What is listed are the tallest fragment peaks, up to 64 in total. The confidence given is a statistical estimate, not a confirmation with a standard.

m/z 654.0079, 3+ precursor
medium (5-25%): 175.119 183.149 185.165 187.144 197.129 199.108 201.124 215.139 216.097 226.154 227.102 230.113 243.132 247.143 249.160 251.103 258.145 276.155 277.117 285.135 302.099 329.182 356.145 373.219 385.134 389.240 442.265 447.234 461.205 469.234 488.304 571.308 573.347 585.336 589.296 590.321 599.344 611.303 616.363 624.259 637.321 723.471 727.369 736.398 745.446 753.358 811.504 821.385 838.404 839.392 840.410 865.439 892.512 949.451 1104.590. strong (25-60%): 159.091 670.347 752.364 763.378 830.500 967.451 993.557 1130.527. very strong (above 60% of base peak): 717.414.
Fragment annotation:
- 276.16: y2
- 389.24: y3
- 488.30: y4
- 616.36: y5
- 717.41: y6
- 830.50: y7
- 993.56: y8
- 611.30: y15^3
- 226.15: b2
- 589.30: b5
- 752.36: b6
- 839.39: b7
- 967.45: b8
- 1130.53: b9
- 258.15: y2-H2O
- 599.34: y5-NH3
- 1104.59: y9-NH3
- 821.39: b7-H2O
- 949.45: b8-H2O
- 187.14: int LT-CO
- 197.13: int LT-H2O
- 199.11: int PT
- 215.14: int LT
- 216.10: int SQ
- 230.11: int TQ
- 243.13: int LE
- 251.10: int YS
- 329.18: int TQV
- 442.27: int LTQV
- 461.21: int PTFD
Proposed peptides:
  KPTFDYSQYLTQVLEK (prob. 99%)
Formula: C91H138N20O28 | Mass error: +1.5 ppm | Intensity explained: 60% | Cleavages seen: 12 of 15 | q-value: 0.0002 | Neutral mass: 1959.002 Da

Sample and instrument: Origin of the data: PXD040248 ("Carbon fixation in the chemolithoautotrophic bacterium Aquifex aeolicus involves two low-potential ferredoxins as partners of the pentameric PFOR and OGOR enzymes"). Origin (species): Aquifex aeolicus. Sample details: strain: VF5; material: cells; medium: SME mineral medium with H2/CO2 and thiosulfate; time: late exponential phase; extract: soluble fraction. Digestion was done with trypsin. Tandem mass spectra were obtained on Q Exactive by means of HCD fragmentation.